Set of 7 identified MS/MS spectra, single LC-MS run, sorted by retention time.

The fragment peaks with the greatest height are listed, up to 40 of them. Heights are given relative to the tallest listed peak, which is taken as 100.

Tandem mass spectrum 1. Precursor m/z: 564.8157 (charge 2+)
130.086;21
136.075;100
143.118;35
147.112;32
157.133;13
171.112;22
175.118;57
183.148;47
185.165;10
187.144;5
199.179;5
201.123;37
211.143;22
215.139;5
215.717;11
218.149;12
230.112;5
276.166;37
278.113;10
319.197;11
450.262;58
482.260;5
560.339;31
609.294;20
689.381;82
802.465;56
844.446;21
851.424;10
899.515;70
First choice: GATPLEAAVTAK
Assignment confidence: 0.99
Calculated mass: 1127.6186 Da | Precursor error: -1.6 ppm | Bonds covered: 7 of 11 | Order taken from the database: G1-T3, A7-V9
Explained peaks: 130.086 y1-NH3+ | 143.118 int AV-CO | 147.112 y1+ | 171.112 int AV | 183.148 int PL-CO | 201.123 y2-NH3+ | 211.143 int PL | 218.149 y2+ | 230.112 b3+ | 319.197 y3+ | 450.262 y9++ | 482.260 int PLEAA | 560.339 y6+ | 689.381 y7+ | 802.465 y8+ | 899.515 y9+

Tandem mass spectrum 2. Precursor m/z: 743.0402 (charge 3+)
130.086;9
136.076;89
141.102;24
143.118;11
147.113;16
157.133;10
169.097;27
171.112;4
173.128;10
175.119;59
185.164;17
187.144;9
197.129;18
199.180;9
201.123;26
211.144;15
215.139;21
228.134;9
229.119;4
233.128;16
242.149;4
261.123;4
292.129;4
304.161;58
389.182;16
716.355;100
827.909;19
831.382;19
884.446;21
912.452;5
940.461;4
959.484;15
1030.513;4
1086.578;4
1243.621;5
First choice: APYQLFYTGNLKDPVTDER
Assignment confidence: 0.99
Calculated mass: 2226.0957 Da | Precursor error: +1.4 ppm | Bonds covered: 9 of 18 | Order taken from the database: A1-P2, Y3-Q4, F6-T8, G9-L11, P14-D17
Explained peaks: 136.076 imm Y | 141.102 a2+ | 169.097 b2+ | 173.128 int VT-CO | 175.119 y1+ | 197.129 int PV | 201.123 int VT | 228.134 int NL | 233.128 int PY-CO | 242.149 int QL | 261.123 int PY | 292.129 int YQ | 304.161 y2+ | 389.182 int PYQ | 716.355 y6+ | 827.909 y14++ | 831.382 y7+ | 884.446 y15++ | 959.484 y8+ | 1243.621 y11+

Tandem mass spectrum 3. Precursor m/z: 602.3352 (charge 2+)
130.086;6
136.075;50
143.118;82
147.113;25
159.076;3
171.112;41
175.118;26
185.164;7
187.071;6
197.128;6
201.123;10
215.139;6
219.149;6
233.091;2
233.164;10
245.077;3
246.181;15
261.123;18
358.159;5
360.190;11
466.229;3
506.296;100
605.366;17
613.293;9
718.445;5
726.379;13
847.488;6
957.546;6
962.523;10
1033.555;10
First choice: GLADELVPYVK
Assignment confidence: 0.99
Calculated mass: 1202.6547 Da | Precursor error: +1.0 ppm | Bonds covered: 8 of 10 | Order taken from the database: G1-L2, P8-Y9
Explained peaks: 130.086 y1-NH3+ | 136.075 imm Y | 143.118 a2+ | 147.113 y1+ | 159.076 int AD-CO | 171.112 b2+ | 187.071 int AD | 197.128 int VP | 245.077 int DE | 246.181 y2+ | 261.123 int PY | 358.159 int DEL | 360.190 int VPY | 506.296 y4+ | 605.366 y5+ | 718.445 y6+ | 847.488 y7+ | 962.523 y8+ | 1033.555 y9+

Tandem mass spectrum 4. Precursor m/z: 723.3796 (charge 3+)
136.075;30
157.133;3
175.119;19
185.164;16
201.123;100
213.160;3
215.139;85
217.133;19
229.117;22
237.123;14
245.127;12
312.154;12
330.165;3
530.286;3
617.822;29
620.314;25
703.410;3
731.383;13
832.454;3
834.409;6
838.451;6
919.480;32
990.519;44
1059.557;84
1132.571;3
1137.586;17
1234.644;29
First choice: DITYTITTSIPKVDYPGGAR
Assignment confidence: 0.90
Calculated mass: 2167.1161 Da | Precursor error: +0.4 ppm | Bonds covered: 8 of 19 | Order taken from the database: D1-I2, T5-I6, T7-I10, P11-K12, V13-D14, Y15-A19
Explained peaks: 136.075 imm Y | 175.119 y1+ | 201.123 a2+ | 215.139 int IT | 229.117 b2+ | 312.154 b3-H2O+ | 330.165 b3+ | 530.286 y10++ | 620.314 y6+ | 731.383 y14++ | 834.409 y8+ | 838.451 y16++ | 1059.557 y10+

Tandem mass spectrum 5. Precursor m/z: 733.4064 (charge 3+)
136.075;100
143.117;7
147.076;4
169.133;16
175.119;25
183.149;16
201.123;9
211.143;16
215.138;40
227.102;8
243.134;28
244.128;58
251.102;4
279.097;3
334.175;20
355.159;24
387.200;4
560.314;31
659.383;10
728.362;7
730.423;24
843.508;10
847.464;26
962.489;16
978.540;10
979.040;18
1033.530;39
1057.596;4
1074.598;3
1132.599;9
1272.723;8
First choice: IEGGDELVLSKDVLAVGISQR
Assignment confidence: 0.90
Calculated mass: 2197.1954 Da | Precursor error: +0.9 ppm | Bonds covered: 8 of 20 | Order taken from the database: I1-E2, G3-L9, S10-K11, D12-V13, G17-Q20
Explained peaks: 175.119 y1+ | 215.138 a2+ | 243.134 b2+ | 560.314 y5+ | 659.383 y6+ | 730.423 y7+ | 843.508 y8+ | 978.540 y19++ | 979.040 y19++ isotope | 1057.596 y10+ | 1272.723 y12+

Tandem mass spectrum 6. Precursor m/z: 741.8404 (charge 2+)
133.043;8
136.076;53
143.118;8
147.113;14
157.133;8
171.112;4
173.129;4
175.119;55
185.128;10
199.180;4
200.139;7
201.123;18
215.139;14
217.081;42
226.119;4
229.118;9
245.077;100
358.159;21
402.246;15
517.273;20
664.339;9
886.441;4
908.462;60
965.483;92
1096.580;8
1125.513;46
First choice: DELC(+57.02)GPFFDLNR
Assignment confidence: 0.99
Calculated mass: 1481.6609 Da | Precursor error: +3.6 ppm | Bonds covered: 8 of 11 | Order taken from the database: D1-E2, P6-F7, L10-N11
Explained peaks: 133.043 imm C(cam) | 175.119 y1+ | 201.123 int DL-CO | 217.081 a2+ | 229.118 int DL | 245.077 b2+ | 358.159 b3+ | 402.246 y3+ | 517.273 y4+ | 664.339 y5+ | 908.462 y7+ | 965.483 y8+ | 1125.513 y9+

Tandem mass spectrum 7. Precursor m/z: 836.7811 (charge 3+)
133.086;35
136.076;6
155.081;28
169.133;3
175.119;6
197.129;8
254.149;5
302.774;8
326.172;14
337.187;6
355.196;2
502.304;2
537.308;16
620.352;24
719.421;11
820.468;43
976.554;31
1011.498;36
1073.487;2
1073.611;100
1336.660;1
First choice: AGLFLAM(+15.99)QYPVEVPGVTVANFLR
Assignment confidence: 0.90
Calculated mass: 2507.3247 Da | Precursor error: -1.3 ppm | Bonds covered: 9 of 22 | Order taken from the database: A1-L5, A6-Y9, P10-E12, G15-V16, A19-L22
Explained peaks: 136.076 imm Y | 155.081 int PG | 169.133 int PV-CO | 175.119 y1+ | 197.129 int PV | 254.149 int VPG | 326.172 int PVE | 355.196 int PGVT | 502.304 b5+ | 537.308 y10++ | 620.352 y5+ | 719.421 y6+ | 820.468 y7+ | 976.554 y9+ | 1011.498 b9+ | 1073.611 y10+ | 1336.660 b12+

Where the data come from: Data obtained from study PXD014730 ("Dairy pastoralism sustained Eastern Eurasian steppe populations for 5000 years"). Sample conditions: organism: Homo sapiens (ancient); material: dental calculus; extract: demineralized, SP3 protein extraction. Proteins were subjected to digestion with trypsin. Instrument | Q Exactive.